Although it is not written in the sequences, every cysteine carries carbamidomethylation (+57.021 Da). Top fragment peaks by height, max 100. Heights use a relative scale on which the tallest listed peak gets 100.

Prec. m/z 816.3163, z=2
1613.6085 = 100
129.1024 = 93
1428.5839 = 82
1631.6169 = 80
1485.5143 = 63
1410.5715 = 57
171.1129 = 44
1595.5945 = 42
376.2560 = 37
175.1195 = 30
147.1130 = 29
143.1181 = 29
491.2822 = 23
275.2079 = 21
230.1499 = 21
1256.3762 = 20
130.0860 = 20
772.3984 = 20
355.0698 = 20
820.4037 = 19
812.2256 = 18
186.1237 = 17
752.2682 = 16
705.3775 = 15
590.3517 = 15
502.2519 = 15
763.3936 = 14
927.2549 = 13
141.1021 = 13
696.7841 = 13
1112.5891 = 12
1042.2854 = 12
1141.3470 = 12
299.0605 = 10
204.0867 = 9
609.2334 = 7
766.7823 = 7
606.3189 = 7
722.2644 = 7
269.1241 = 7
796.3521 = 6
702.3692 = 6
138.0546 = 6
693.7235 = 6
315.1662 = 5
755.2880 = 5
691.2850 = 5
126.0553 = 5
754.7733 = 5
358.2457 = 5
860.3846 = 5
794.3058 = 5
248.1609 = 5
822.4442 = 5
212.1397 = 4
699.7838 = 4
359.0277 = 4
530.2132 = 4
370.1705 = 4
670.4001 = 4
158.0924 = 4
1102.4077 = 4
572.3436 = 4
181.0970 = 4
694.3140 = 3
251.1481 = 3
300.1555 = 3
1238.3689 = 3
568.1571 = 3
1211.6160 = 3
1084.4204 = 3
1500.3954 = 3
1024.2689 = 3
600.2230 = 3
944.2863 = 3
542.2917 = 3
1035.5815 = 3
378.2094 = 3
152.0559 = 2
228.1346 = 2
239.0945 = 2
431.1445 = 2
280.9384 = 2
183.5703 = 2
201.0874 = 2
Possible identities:
1. VAEDDEDDDVDTKK plus a calcium ion in place of two protons (+37.947 Da), site not determined, probability 90%
Labelled peaks:
m/z 129.1024: y1-H2O+
m/z 1631.6169: p+
m/z 1485.5143: b13+
m/z 171.1129: b2+
m/z 376.2560: y3+
m/z 147.1130: y1+
m/z 143.1181: a2+
m/z 491.2822: y4+
m/z 275.2079: y2+
m/z 1256.3762: b11+
m/z 130.0860: y1-NH3+
m/z 820.4037: y7+
m/z 812.2256: b7+
m/z 705.3775: y6+
m/z 590.3517: y5+
m/z 927.2549: b8+
m/z 1042.2854: b9+
m/z 1141.3470: b10+
m/z 609.2334: y10++
m/z 766.7823: y13++
m/z 722.2644: y12-H2O++
m/z 358.2457: y3-H2O+
m/z 530.2132: b5+
m/z 572.3436: y5-H2O+
m/z 300.1555: b3+
m/z 1238.3689: b11-H2O+
m/z 1084.4204: y9-H2O+
m/z 1024.2689: b9-H2O+
m/z 600.2230: y10-H2O++
m/z 431.1445: int. AEDD

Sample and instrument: The material is from Mus musculus. Conditions of this sample: strain: NOD; material: pancreatic islets. The proteins underwent trypsin digestion. Spectra from timsTOF. The software merged each recognised isotope cluster into one peak at charge 1.